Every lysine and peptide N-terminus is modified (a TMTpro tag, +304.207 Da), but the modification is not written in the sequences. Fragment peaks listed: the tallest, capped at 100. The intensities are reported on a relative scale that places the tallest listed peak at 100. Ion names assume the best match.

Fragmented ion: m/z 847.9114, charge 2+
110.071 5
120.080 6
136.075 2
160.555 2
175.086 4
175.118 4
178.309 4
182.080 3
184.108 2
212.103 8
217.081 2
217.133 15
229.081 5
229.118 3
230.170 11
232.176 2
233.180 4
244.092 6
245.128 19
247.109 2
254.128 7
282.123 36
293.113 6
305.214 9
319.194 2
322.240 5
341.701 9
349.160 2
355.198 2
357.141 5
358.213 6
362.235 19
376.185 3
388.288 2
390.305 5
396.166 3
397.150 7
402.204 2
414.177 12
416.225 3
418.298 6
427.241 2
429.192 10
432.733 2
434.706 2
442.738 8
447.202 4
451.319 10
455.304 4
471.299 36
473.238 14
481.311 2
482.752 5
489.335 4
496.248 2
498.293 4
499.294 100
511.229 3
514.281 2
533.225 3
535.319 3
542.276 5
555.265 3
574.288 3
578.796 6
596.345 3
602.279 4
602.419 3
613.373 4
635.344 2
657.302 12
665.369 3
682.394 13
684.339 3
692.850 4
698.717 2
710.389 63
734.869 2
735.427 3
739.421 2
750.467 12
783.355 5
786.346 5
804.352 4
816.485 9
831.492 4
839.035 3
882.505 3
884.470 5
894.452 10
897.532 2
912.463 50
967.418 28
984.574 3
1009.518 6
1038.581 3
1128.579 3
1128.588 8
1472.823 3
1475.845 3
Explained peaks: 499.29 is b2, 710.39 is b4, 912.46 is b5, 471.30 is a2, 967.42 is y7-H2O, 362.24 is b1, 245.13 is internal-PF, 217.13 is internal-PF-CO, 473.24 is internal-PFLD, 682.39 is a4, 414.18 is internal-PNW[Oxidation], 894.45 is b5-H2O, 305.21 is whole tag, 212.10 is internal-PN, 293.11 is y2-H2O, 1009.52 is b6, 358.21 is internal-PFL, 120.08 is imm F, 578.80 is b7(2+), 110.07 is imm H, 884.47 is a5, 783.36 is y6, 447.20 is internal-W[Oxidation]PF, 692.85 is b9(2+), 602.28 is internal-PFLDE, 684.34 is b9-NH3(2+), 596.35 is b3, 376.19 is internal-FLD, 229.12 is internal-LD, 182.08 is y1, 511.23 is internal-PNW[Oxidation]P, 184.11 is internal-PN-CO, 635.34 is b8(2+), 136.08 is imm Y, 349.16 is internal-HPN
Proposed sequence: GHPNW[Oxidation]PFLDEY 90%
Modifications: oxidation on W5
Chemical formula: C74[13C]7H108N16[15N]2O22
Theoretical neutral mass: 1693.8061 Da
Error: +1.3 ppm
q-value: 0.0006
Species: Mus musculus
Order taken from the database: none

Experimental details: Taxonomy: Mus musculus. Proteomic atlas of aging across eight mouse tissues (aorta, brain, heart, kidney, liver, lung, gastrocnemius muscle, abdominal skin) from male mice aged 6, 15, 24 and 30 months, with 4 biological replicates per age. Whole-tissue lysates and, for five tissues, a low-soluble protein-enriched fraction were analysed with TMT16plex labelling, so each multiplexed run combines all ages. The sample: strain: C57BL/6J; genotype: wild type; mixed in run: ages 6, 15, 24 and 30 months. The enzyme used for digestion was trypsin. The spectra were recorded on Orbitrap Fusion Lumos.